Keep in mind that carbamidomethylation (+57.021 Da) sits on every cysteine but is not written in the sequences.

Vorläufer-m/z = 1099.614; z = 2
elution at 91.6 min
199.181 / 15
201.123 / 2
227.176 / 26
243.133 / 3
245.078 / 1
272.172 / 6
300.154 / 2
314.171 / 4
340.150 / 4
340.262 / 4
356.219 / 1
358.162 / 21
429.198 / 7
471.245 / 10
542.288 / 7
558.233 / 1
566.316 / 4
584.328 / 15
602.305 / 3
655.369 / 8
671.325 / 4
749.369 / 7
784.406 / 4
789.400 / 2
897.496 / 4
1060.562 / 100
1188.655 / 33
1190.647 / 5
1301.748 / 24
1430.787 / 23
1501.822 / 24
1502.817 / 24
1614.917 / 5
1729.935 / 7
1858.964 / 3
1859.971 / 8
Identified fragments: y9 at 1060.56, y10 at 1188.66, b2 at 227.18, y13 isotope at 1502.82, y11 at 1301.75, y13 at 1501.82, y12 at 1430.79, internal IED at 358.16, a2 at 199.18, b5 at 584.33, internal LIED at 471.25, y15 at 1729.94, internal EDLA at 429.20, y6 at 749.37, y2 at 272.17, y14 at 1614.92, internal LAE at 314.17, b3 at 340.26, b8 at 897.50, b5-H2O at 566.32, internal IED-H2O at 340.15, internal IE at 243.13, y5 at 602.31, y16 at 1858.96, internal DLA at 300.15, internal LIE at 356.22, internal ED at 245.08
Possible identities:
1. LLIEDLAELKPTIFCAVPR - near certain, 99%
Share of listed intensity explained: 90% | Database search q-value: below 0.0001 | Precursor neutral mass: 2197.213 Da

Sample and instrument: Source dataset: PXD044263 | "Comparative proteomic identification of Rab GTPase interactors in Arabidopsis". The origin of the sample is Arabidopsis thaliana. Conditions of this sample: strain: Col-0; material: roots; treatment: naphthyl acetic acid; dose: 5 µM; time: 3 days after treatment (17 days growth); medium: 0.3x Murashige and Skoog, 1% sucrose, liquid; extract: anti-GFP co-immunoprecipitation of crosslinked microsomes. The digestion used trypsin. Mass spectrometer used: Q Exactive.